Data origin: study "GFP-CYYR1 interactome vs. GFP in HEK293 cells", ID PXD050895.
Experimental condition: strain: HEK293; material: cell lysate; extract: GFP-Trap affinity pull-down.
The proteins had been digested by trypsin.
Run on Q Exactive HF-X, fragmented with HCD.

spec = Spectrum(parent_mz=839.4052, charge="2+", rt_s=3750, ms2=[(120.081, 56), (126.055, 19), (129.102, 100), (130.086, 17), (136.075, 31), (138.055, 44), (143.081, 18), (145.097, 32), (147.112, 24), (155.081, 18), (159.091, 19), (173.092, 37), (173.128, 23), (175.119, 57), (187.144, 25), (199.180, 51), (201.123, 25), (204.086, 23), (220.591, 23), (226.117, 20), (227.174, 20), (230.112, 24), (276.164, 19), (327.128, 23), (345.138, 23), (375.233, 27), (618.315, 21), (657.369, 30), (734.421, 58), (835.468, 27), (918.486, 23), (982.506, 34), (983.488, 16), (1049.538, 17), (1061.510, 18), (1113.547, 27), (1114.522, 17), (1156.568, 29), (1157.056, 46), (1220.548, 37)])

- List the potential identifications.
  1. TAGTSFMM[Oxidation]TPYVVTR | 95%

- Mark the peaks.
  y(6) at 734.421 | y(1) at 175.119 | Imm-F at 120.081 | b(2) at 173.092 | y(8) at 982.506 | a(2) at 145.097 | Imm-Y at 136.075 | y(7) at 835.468 | y(9) at 1113.547 | y(3) at 375.233 | b(3) at 230.112 | y(2) at 276.164 | b(2)-H2O at 155.081 | y(9)-CH4SO at 1049.538

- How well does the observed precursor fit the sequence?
  theoretical_mz=839.4024; error=+3.4 ppm.